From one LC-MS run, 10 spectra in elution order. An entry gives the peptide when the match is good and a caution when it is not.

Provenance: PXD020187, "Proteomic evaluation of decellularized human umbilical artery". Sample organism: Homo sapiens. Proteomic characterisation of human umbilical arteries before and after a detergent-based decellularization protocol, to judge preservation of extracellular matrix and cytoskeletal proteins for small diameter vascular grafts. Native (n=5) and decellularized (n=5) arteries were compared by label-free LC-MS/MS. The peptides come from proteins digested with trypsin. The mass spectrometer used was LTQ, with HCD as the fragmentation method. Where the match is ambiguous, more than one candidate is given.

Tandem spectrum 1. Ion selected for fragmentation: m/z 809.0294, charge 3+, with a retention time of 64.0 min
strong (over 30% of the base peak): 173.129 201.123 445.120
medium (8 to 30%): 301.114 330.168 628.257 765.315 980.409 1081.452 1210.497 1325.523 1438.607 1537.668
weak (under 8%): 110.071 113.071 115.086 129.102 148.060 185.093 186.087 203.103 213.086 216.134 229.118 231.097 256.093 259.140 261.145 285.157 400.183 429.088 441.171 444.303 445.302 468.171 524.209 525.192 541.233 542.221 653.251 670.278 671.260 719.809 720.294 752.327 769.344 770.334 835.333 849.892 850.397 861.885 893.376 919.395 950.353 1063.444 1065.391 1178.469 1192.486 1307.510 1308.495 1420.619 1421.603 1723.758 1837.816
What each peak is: 1537.668 y12; 769.344 y12²⁺; 861.885 y14²⁺; 919.395 y7-NH3
Sequences that fit:
1. M[+15.9949]AAERGAGQQQSQ[+0.9840]EMMEVDRR [very low]
2. M[+15.9949]AAERGAGQQ[+0.9840]QSQEMMEVDRR [very low]
3. M[+15.9949]AAERGAGQQQ[+0.9840]SQEMMEVDRR [very low]
The site of the modification is ambiguous.

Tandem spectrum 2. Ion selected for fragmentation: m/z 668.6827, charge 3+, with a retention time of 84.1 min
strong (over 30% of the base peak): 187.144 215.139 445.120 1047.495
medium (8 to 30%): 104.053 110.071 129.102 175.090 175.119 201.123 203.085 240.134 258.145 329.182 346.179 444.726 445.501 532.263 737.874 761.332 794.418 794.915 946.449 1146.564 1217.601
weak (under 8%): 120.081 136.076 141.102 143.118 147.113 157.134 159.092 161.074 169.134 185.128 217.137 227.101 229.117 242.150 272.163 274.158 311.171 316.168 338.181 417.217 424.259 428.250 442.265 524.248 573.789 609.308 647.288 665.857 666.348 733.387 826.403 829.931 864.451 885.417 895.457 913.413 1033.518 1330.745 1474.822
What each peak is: 175.119 y1; 338.181 y2; 532.263 y4; 647.288 y5; 761.332 y6; 946.449 y7; 1047.495 y8; 524.248 y8²⁺; 1146.564 y9; 573.789 y9²⁺; 1217.601 y10; 609.308 y10²⁺; 737.874 y13²⁺; 794.418 y14²⁺; 829.931 y15²⁺; 895.457 y16²⁺; 215.139 b2; 346.179 b3; 417.217 b4; 187.144 a2; 157.134 internal AL-CO; 175.090 internal MA-CO; 185.128 internal AL; 201.123 internal SL; 203.085 internal MA; 240.134 internal LGS-H2O; 242.150 internal ALG; 258.145 internal LGS; 272.163 internal SLA; 316.168 internal LMA; 329.182 internal ALGS; 104.053 immonium M; 110.071 immonium H; 136.076 immonium Y; 794.915 y14²⁺ iso1
Sequences that fit:
1. TLMALGSLAVTK[+57.0215]NDGHYR [high]
Calculated monoisotopic mass: 2003.0258 Da
Protein's organism: Homo sapiens
Order taken from the database: T1-L2, G6-L8, G15-H16

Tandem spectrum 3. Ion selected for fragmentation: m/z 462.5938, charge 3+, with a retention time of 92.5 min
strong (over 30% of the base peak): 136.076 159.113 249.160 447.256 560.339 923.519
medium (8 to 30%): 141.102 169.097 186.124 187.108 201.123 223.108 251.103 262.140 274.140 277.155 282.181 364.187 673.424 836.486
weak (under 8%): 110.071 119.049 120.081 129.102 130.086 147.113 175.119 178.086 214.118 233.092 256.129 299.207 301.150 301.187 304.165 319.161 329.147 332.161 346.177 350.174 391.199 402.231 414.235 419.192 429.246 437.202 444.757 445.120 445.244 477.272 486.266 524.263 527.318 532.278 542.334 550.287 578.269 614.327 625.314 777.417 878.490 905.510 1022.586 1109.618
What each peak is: 147.113 y1; 262.140 y2; 447.256 y3; 560.339 y4; 673.424 y5; 836.486 y6; 923.519 y7; 1022.586 y8; 1109.618 y9; 277.155 b2; 364.187 b3; 550.287 b5; 129.102 y1-H2O; 130.086 y1-NH3; 429.246 y3-H2O; 542.334 y4-H2O; 905.510 y7-H2O; 346.177 b3-H2O; 445.244 b4-H2O; 532.278 b5-H2O; 249.160 a2; 159.113 internal SV-CO; 169.097 internal SV-H2O; 187.108 internal SV; 223.108 internal YS-CO; 233.092 internal YS-H2O; 251.103 internal YS; 256.129 internal SVS-H2O; 274.140 internal SVS; 299.207 internal LK[+57.0215]; 301.150 internal K[+57.0215]D; 332.161 internal YSV-H2O; 350.174 internal YSV; 414.235 internal LK[+57.0215]D; 437.202 internal YSVS; 477.272 internal SYLL; 527.318 internal LLK[+57.0215]D; 136.076 immonium Y
Sequences that fit:
1. LYSVSYLLK[+57.0215]DK [low]
2. LYSVSYLLKD[+57.0215]K [very low]
3. LYSVSYLLKDK[+57.0215] [very low]
The site of the modification is ambiguous.

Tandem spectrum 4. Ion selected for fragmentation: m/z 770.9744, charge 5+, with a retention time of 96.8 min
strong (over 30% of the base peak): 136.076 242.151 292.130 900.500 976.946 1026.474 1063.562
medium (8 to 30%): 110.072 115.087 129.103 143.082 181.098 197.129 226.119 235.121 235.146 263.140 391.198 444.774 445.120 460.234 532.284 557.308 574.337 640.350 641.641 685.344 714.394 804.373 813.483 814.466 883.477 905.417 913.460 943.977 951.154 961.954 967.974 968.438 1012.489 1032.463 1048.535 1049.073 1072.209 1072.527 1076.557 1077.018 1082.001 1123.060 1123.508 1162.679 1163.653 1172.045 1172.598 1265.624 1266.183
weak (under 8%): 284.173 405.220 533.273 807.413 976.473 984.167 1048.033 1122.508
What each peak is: 574.337 y4; 1172.045 y20²⁺; 143.082 b2; 242.151 b3; 405.220 b4; 533.273 b5; 961.954 b17²⁺; 641.641 b17³⁺; 968.438 b26³⁺; 129.103 y1-H2O; 557.308 y4-NH3; 1082.001 y19-NH3²⁺; 1072.527 b10-NH3; 115.087 a2; 391.198 internal VYQ; 460.234 internal PQPH; 685.344 internal PQPHPQ; 110.072 immonium H; 136.076 immonium Y
Sequences that fit:
1. AAVYQPQPHPQPPPYGH[+57.0215]C[+57.0215]VTDSGVVYSVGMQWLK [very low]
2. AAVYQPQPH[+57.0215]PQPPPYGHC[+57.0215]VTDSGVVYSVGMQWLK [very low]
The site of the modification is ambiguous.

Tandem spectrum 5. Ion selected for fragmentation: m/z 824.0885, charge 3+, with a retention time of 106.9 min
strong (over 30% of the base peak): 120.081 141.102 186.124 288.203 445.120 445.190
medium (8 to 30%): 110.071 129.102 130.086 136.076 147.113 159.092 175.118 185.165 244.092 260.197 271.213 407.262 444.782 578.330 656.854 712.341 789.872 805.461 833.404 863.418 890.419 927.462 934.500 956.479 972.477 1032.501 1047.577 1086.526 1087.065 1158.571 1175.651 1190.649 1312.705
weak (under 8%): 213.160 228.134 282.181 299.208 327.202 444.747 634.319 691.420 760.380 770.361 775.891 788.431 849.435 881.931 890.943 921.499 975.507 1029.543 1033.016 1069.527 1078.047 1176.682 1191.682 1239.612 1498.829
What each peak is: 147.113 y1; 260.197 y2; 407.262 y3; 578.330 y5; 691.420 y6; 805.461 y7; 934.500 y8; 1047.577 y9; 1175.651 y10; 1312.705 y11; 656.854 y11²⁺; 1086.526 y18²⁺; 299.208 b2; 972.477 b8; 712.341 b11²⁺; 833.404 b13²⁺; 890.419 b14²⁺; 1032.501 b17²⁺; 129.102 y1-H2O; 130.086 y1-NH3; 788.431 y7-NH3; 956.479 y16-NH3²⁺; 282.181 b2-NH3; 141.102 b2-H2O²⁺; 271.213 a2; 228.134 internal IN; 244.092 internal NE; 110.071 immonium H; 120.081 immonium F; 159.092 immonium W
Sequences that fit:
1. K[+57.0215]INESTQNWHQLENIGNFIK [low]
2. [+57.0215]-KINESTQNWHQLENIGNFIK [low]
The site of the modification is ambiguous.
Protein's organism: Homo sapiens

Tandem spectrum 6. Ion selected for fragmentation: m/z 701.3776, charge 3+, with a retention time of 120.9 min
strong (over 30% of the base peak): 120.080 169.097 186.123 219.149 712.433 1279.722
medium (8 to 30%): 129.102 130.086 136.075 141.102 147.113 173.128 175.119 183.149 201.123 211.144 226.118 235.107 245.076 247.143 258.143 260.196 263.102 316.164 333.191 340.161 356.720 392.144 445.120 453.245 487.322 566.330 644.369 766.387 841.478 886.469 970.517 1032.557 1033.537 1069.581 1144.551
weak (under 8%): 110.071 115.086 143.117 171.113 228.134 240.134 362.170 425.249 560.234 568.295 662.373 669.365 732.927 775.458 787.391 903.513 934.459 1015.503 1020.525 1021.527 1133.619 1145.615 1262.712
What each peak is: 147.113 y1; 260.196 y2; 487.322 y4; 712.433 y6; 356.720 y6²⁺; 841.478 y7; 970.517 y8; 1069.581 y9; 1279.722 y11; 732.927 y12²⁺; 247.143 b2; 362.170 b3; 1033.537 b8; 129.102 y1-H2O; 130.086 y1-NH3; 219.149 a2; 183.149 internal PL-CO; 211.144 internal PL; 226.118 internal PQ; 228.134 internal NL; 235.107 internal FD-CO; 245.076 internal DE; 263.102 internal FD; 333.191 internal FK[+57.0215]; 340.161 internal PQN; 392.144 internal FDE; 453.245 internal PQNL; 566.330 internal PQNLI; 568.295 internal PLVEE; 120.080 immonium F
Sequences that fit:
1. VFDEFK[+57.0215]PLVEEPQNLIK [moderate]

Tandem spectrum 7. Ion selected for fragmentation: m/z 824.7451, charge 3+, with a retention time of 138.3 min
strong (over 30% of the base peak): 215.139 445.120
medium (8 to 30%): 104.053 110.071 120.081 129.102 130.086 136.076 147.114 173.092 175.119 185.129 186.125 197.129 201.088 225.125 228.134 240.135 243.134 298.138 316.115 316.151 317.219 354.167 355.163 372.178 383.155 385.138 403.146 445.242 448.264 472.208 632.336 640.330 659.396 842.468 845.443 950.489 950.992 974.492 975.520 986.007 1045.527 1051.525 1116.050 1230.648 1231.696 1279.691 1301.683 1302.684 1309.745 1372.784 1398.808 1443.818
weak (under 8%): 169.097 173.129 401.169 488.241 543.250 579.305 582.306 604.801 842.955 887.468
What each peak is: 175.119 y1; 845.443 y8; 974.492 y9; 1045.527 y10; 1230.648 y11; 1301.683 y12; 201.088 b2; 316.115 b3; 403.146 b4; 385.138 b4-H2O; 173.092 a2; 1302.684 y12 iso1
Sequences that fit:
1. AEDSLLAAEEAAAK[+57.0215]AEADVASLNR [low]

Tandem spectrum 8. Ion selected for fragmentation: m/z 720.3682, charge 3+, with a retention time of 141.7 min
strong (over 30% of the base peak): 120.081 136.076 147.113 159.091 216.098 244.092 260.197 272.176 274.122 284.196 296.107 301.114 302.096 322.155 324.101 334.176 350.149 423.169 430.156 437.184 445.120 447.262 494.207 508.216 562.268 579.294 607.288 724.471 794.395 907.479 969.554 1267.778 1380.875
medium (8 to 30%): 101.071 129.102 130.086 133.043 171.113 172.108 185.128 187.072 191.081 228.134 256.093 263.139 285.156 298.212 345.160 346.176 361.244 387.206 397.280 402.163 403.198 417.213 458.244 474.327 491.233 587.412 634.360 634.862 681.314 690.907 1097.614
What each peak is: 147.113 y1; 260.197 y2; 361.244 y3; 474.327 y4; 587.412 y5; 724.471 y6; 969.554 y8; 1097.614 y9; 634.360 y11²⁺; 690.907 y12²⁺; 244.092 b2; 301.114 b3; 430.156 b4; 129.102 y1-H2O; 130.086 y1-NH3; 101.071 a1; 216.098 a2; 402.163 a4; 284.196 internal LGL; 302.096 internal DGE; 136.076 immonium Y; 159.091 immonium W; 634.862 y11²⁺ iso1
Sequences that fit:
1. [+57.0215]-ADGEYWLGLQNMHLLTLK [moderate]

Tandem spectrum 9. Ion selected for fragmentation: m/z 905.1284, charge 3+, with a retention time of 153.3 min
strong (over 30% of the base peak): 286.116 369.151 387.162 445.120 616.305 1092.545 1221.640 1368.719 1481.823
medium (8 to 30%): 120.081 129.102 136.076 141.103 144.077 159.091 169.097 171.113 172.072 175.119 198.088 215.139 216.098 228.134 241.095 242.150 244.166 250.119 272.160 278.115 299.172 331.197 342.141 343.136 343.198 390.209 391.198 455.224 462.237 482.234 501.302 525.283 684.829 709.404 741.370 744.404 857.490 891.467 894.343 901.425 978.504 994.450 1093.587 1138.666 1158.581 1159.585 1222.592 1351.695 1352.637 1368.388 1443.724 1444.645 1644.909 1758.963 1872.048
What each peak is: 175.119 y1; 390.209 y4; 616.305 y6; 744.404 y7; 891.467 y8; 978.504 y9; 1092.545 y10; 684.829 y12²⁺; 741.370 y13²⁺; 172.072 b2; 286.116 b3; 387.162 b4; 369.151 b4-H2O; 482.234 b5-H2O; 144.077 a2; 198.088 internal AGS-H2O; 216.098 internal AGS; 242.150 internal GLA; 272.160 internal LTG; 299.172 internal ALN; 343.198 internal TGLA; 391.198 internal LNY; 462.237 internal ALNY; 120.081 immonium F; 136.076 immonium Y
Sequences that fit:
1. [+57.0215]-GGNTLTGLALNYIFENSFKPEAGSR [moderate]

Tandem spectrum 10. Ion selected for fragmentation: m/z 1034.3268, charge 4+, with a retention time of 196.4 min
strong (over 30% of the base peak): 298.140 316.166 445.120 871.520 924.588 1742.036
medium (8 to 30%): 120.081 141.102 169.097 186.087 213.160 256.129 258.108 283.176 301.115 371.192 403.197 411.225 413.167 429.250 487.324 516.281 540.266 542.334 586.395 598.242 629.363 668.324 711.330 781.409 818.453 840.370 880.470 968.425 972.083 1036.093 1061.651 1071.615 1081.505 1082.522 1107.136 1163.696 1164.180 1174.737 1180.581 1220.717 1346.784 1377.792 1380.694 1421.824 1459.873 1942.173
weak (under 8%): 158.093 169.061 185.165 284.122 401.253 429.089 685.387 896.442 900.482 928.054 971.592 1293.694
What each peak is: 487.324 y4; 586.395 y5; 924.588 y8; 1061.651 y9; 1174.737 y10; 1346.784 y12; 1459.873 y13; 1742.036 y15; 871.520 y15²⁺; 928.054 y16²⁺; 1942.173 y17; 971.592 y17²⁺; 1036.093 y18²⁺; 1071.615 y19²⁺; 1107.136 y20²⁺; 1163.696 y21²⁺; 1377.792 y25²⁺; 186.087 b2; 301.115 b3; 598.242 b6; 711.330 b7; 840.370 b8; 968.425 b9; 1081.505 b10; 1180.581 b11; 1380.694 b13; 169.061 b2-NH3; 158.093 a2; 141.102 internal PA-CO; 169.097 internal PA; 185.165 internal IV-CO; 213.160 internal IV; 256.129 internal SPA; 258.108 internal EQ; 283.176 internal PK[+57.0215]; 284.122 internal ADP; 298.140 internal PAE; 316.166 internal PAF; 371.192 internal LEQ; 403.197 internal SPAF; 411.225 internal PAEL; 413.167 internal DPAE; 429.250 internal PAFI; 540.266 internal PAELE; 542.334 internal PAFIL; 668.324 internal PAELEQ; 120.081 immonium F
Sequences that fit:
1. NADPAELEQIVLSPAFILAAESLPK[+57.0215]IGDLHPQIVNLLK [moderate]